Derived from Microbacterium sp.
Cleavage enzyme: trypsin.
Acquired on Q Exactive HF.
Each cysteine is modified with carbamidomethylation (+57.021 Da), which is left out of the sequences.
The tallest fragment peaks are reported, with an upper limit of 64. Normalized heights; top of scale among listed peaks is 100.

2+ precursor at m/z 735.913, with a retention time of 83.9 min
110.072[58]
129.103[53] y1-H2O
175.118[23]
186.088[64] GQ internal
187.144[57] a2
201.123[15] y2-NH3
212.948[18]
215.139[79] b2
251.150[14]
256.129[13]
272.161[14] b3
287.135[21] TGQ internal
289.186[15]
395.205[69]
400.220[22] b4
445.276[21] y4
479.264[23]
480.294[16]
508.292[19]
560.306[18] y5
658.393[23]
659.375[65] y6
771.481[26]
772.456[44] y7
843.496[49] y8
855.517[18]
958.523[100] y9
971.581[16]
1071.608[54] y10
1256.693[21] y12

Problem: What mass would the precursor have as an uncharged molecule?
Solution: Multiplying (m/z − 1.00728) by 2 gives a neutral mass of 1469.811 Da.

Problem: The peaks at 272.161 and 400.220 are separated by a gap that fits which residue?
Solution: The interval measures 128.059 and matches glutamine (Q), residue mass 128.059.

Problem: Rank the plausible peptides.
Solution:
1. LTGQLDAIVDNIAK 99%

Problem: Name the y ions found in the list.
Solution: y4, y5, y6, y7, y8, y9, y10 and y12.

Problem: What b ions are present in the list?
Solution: b2, b3 and b4.

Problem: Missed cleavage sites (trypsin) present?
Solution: No missed cleavages.